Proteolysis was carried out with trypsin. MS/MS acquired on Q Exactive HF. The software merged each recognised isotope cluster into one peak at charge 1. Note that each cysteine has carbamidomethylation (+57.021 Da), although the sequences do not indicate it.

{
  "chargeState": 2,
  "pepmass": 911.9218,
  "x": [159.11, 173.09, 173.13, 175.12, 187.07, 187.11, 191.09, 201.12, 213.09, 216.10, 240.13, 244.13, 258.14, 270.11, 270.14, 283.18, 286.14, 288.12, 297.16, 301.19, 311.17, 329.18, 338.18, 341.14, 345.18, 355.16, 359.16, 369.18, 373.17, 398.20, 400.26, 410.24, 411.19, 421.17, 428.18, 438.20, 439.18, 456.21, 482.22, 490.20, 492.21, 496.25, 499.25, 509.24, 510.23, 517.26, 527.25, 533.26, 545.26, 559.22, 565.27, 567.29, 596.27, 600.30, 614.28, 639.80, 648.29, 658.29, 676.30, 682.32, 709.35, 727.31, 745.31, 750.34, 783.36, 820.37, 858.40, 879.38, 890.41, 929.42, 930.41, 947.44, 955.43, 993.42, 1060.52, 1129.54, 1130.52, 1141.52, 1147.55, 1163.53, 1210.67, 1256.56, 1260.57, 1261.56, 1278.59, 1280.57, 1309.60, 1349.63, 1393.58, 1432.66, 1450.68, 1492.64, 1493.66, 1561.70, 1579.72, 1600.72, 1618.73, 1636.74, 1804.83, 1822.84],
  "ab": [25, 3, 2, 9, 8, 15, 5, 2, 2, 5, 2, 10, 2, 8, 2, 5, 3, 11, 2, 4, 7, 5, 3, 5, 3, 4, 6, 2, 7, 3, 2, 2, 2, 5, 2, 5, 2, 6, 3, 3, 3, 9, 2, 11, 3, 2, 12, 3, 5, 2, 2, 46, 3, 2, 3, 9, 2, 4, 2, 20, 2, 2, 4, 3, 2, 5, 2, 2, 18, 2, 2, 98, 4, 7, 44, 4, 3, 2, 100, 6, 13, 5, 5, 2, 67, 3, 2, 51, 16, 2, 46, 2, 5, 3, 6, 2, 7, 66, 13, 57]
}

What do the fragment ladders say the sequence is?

Precursor (2+) at m/z 911.9218: neutral mass 1821.829 Da.

Starting from water plus a proton (19.018), the y series reads from the C-terminus:
y1 175.12: +156.10 = R
y2 338.18: +163.06 = Y
y4 496.25: +158.07 = a gap (could be A + S, or G + T, in either order)
y5 567.29: +71.04 = A
y6 682.32: +115.03 = D
y8 890.41: +208.09 = a gap (could be A + H, in either order)
y9 947.44: +57.03 = G
y10 1060.52: +113.08 = L/I
y11 1147.55: +87.03 = S
y12 1278.59: +131.04 = M
y13 1349.63: +71.04 = A
y14 1450.68: +101.05 = T
y15 1579.72: +129.04 = E
y16 1636.74: +57.02 = G
Whole peptide (MH+) minus the last y ion: 186.10 = a gap (could be W, or S + V, in either order)

b series, N-terminal residue first, counted from a proton (1.007):
b2 187.11: +186.10 = a gap (could be S + V, in either order)
b3 244.13: +57.02 = G
b4 373.17: +129.04 = E
b6 545.26: +172.09 = a gap (could be A + T, in either order)
b7 676.30: +131.04 = M
b ion 1141.52: +465.22 = a gap of unknown composition
b ion 1256.56: +115.04 = D

That gives <186.10>GETAMSLG<208.09>DA<158.07>YR; these steps do not settle the rest. Any L could be I.

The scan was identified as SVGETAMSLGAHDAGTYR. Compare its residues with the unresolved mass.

186.10 Da is SV, whose residues add up to 186.100.
208.09 Da is AH, whose residues add up to 208.096.
158.07 Da is GT, whose residues add up to 158.069.
Calculated mass 1821.832 Da; observed 1821.829 Da.

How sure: 99%
Assigned peaks: y11 (1147.55), y9 (947.44), y12 (1278.59), y16 (1636.74), precursor (1822.84), y13 (1349.63), y14 (1450.68), y5 (567.29), y10 (1060.52), a2 (159.11), y6 (682.32), y8 (890.41), b2 (187.11), b6-H2O (527.25), int(GET) (288.12), b3 (244.13), y1 (175.12), y4 (496.25), y12(2+) (639.80), int(GE) (187.07), int(GET-H2O) (270.11), y16-H2O (1618.73), b4 (373.17), y15 (1579.72), b5-H2O (456.21), int(GETA) (359.16), b6 (545.26), y12-H2O (1260.57), int(SLGA) (329.18), b13 (1256.56), b7-H2O (658.29), b4-H2O (355.16), y11-H2O (1129.54), b8-H2O (745.31), a4 (345.18), y2 (338.18), y15-H2O (1561.70), int(VGE) (286.14), int(TA) (173.09), y11-NH3 (1130.52), int(SLG-H2O) (240.13), int(SL-CO) (173.13), b9-H2O (858.40), y14-H2O (1432.66), a6 (517.26), b12 (1141.52), int(SLG) (258.14), y12-NH3 (1261.56), b7 (676.30), y9-NH3 (930.41), b14-H2O (1309.60), int(SL) (201.12), y9-H2O (929.42)